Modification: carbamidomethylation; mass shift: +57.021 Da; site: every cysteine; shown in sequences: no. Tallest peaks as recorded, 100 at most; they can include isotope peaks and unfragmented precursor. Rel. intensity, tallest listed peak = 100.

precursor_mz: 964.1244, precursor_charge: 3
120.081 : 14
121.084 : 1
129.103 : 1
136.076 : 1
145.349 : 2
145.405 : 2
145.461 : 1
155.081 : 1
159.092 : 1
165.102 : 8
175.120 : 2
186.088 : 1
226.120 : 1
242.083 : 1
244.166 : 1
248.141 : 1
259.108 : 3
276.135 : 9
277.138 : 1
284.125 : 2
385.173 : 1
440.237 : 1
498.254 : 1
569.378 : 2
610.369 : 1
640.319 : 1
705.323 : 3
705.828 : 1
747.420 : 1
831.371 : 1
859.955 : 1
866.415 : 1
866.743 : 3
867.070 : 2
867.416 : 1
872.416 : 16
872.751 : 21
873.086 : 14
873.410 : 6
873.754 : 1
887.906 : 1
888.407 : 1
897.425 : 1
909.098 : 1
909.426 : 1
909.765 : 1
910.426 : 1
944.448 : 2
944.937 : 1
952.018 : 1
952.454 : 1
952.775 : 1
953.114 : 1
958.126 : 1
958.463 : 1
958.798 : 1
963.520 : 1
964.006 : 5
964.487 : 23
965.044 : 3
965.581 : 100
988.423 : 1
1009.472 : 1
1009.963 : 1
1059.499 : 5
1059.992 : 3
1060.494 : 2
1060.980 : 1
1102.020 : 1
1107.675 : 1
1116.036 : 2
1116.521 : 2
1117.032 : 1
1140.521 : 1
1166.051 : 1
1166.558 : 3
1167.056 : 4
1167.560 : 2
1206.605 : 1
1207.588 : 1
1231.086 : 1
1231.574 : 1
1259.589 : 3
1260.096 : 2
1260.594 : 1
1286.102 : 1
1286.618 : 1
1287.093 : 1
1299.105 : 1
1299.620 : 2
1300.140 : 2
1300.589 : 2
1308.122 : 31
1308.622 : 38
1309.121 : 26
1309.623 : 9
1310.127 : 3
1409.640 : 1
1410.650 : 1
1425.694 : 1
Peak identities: F immonium 120.081, F immonium iso1 121.084, PG internal 155.081, y1 175.120, QP internal 226.120, a2 248.141, b2-NH3 259.108, b2 276.135, b2 iso1 277.138, PGE internal 284.125, PGET internal 385.173, y3 440.237, PGETL internal 498.254, y5 640.319, y12 2+ 705.323, y12 2+ iso1 705.828, y14 2+ 831.371, y23 3+ 872.416, y23 3+ iso1 872.751, y23 3+ iso2 873.086, y15 2+ 887.906, y15 2+ iso1 888.407, y7 897.425, y16 2+ 944.448, p-H2O 3+ 958.126, p-H2O 3+ iso1 958.463, p-H2O 3+ iso2 958.798, y18 2+ 1059.499, y18 2+ iso1 1059.992, y18 2+ iso2 1060.494, y19 2+ 1116.036, y9 1140.521, y20 2+ 1166.558, y20 2+ iso1 1167.056, y20 2+ iso2 1167.560, y21 2+ 1231.086, y22 2+ 1259.589, y22 2+ iso1 1260.096, y22 2+ iso2 1260.594, b23-NH3 2+ 1286.102, y23-H2O 2+ 1299.105, y23-NH3 2+ 1299.620, y23 2+ 1308.122, y23 2+ iso1 1308.622, y23 2+ iso2 1309.121, y23 2+ iso3 1309.623, y12 1409.640, y12 iso1 1410.650
Best hit: FQPGETLTEILETPATNEQEAEHQR with a sodium ion in place of a proton (+21.982 Da) (unlocalised)
Confidence: strong, 90%
Other possibilities: none close
Protein match: Ras GTPase-activating-like protein IQGAP1 (Iqgap1, Q9JKF1)
Location: 1398-1422
Species: Mus musculus

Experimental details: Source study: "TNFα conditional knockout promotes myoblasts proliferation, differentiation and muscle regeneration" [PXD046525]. The sample comes from Mus musculus. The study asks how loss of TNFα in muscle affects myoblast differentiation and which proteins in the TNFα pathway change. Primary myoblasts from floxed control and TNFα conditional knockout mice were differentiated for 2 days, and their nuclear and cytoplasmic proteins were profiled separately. Recorded for this sample: material: primary myoblasts; genotype: floxed control (Tnf flox); time: 2 days differentiation; extract: nuclear protein fraction. The digestion used trypsin. The measurements used Orbitrap Exploris 480 as the mass spectrometer and HCD for fragmentation.